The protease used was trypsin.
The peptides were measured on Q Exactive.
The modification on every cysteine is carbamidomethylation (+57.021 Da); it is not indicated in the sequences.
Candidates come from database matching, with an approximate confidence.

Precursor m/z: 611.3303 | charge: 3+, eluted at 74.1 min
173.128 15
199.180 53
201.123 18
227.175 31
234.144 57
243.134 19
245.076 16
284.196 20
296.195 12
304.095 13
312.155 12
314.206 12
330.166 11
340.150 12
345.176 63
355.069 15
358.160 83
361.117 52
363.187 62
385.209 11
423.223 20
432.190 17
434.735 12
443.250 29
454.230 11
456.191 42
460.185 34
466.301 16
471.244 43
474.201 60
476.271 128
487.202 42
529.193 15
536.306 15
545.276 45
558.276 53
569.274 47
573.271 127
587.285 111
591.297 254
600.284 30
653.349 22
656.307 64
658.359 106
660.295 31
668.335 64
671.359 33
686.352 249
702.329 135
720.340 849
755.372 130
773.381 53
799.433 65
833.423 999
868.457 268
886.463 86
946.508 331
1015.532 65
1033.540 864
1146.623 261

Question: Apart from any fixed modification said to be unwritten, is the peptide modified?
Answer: None to report.

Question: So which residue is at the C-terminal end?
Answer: That is lysine (K).

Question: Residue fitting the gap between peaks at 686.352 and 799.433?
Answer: Gap 113.081: leucine or isoleucine (L/I), residue mass 113.084.

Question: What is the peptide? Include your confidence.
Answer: ILGMGDVLSLIEDIESK
Confidence: confident, 99%

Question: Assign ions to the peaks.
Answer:
y2: 234.144
y3: 363.187
y4: 476.271
y5: 591.297
y6: 720.340
y7: 833.423
y8: 946.508
y9: 1033.540
y10: 1146.623
b2: 227.175
b3: 284.196
b6: 587.285
b7: 686.352
b8: 799.433
b9: 886.463
y3-H2O: 345.176
y6-H2O: 702.329
y9-H2O: 1015.532
b6-H2O: 569.274
b9-H2O: 868.457
a2: 199.180
a7: 658.359
LS-CO internal: 173.128
LS internal: 201.123
IE internal: 243.134
ED internal: 245.076
LSL-H2O internal: 296.195
MGD internal: 304.095
IES-H2O internal: 312.155
LSL internal: 314.206
IES internal: 330.166
IED-H2O internal: 340.150
IED internal: 358.160
GMGD internal: 361.117
GDVL internal: 385.209
SLIE internal: 443.250
LIED internal: 471.244
EDIE internal: 487.202